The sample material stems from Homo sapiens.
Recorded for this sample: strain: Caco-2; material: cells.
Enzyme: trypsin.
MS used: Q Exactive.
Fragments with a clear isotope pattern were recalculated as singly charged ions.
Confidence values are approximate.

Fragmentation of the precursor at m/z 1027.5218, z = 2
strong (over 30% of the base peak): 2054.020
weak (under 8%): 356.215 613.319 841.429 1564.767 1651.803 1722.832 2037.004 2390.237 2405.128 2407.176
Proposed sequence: AFLASPEYVNLPINGNGKQ + a sodium ion in place of a proton (+21.982 Da) (site open), 0.40; something unlisted, 0.60
Fragment matches: 1564.767 (y14); 1651.803 (y15); 1722.832 (b16); 2054.020 (precursor)